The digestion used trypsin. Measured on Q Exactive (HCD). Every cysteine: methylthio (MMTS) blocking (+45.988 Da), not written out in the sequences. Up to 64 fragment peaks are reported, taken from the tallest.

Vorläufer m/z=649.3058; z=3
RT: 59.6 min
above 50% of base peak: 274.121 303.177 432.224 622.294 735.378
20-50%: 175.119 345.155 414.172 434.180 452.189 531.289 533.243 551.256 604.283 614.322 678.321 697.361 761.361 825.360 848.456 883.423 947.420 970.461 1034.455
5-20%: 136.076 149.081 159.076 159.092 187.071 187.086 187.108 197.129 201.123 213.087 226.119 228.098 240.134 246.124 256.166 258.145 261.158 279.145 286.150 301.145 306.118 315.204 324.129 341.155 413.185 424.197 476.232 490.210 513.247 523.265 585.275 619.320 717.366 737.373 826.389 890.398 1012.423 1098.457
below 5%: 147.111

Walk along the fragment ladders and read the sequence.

For precursor m/z 649.3058 and charge 3+: neutral mass 1944.896 Da.

y ions in order from the C-terminus, measured from water plus a proton (19.018):
y1 175.119: +156.101 = R
y2 303.177: +128.058 = Q
y3 432.224: +129.047 = E
y4 531.289: +99.065 = V
y5 678.321: +147.032 = M(+15.99)
y6 825.360: +147.039 = M(+15.99)
y 1098.457: +273.097 = a gap that may be S + W (this step gives no order)
From the end of the y ladder to the whole peptide (MH+): 847.45 = a stretch of undetermined residues

Take a proton (1.007) as the start and read the b series from the N-terminus:
b 187.071: +186.064 = a gap that may be W, or A + D, or E + G (this step gives no order)
b 324.129: +137.058 = H
b 452.189: +128.060 = Q
b 551.256: +99.067 = V
b 622.294: +71.038 = A
b 735.378: +113.084 = L/I
b 848.456: +113.078 = L/I

The steps fix (186.064 Da)HQVALL(273.097 Da)M(+15.99)M(+15.99)VEQR, where a mass stands for residues that they leave open. L stands for leucine or isoleucine, which have the same mass.

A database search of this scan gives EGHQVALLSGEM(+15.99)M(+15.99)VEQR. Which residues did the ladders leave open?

The gap of 186.064 is EG, calculated 186.064.
The gap of 273.097 is SGE, calculated 273.096.
Whole peptide: calculated 1944.903 Da, measured 1944.896.

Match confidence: 99%
Ions assigned:
b7	735.378
b6	622.294
y3	432.224
y2	303.177
y1	175.119
y9-64	1034.455
y5-64	614.322
y4	531.289
b4	452.189
b5	551.256
y6-64	761.361
y5	678.321
b6-18	604.283
y8-64	947.420
b8	848.456
b5-18	533.243
y6	825.360
b4-18	434.180
int. LSG-18	240.134
int. LSG	258.145
b3	324.129
a2	159.076
y6^2	413.185
y7-64	890.398
y9	1098.457
int. LS	201.123
b7-18	717.366
b2	187.071
a4	424.197
a5	523.265
b3-18	306.118
y2-17	286.150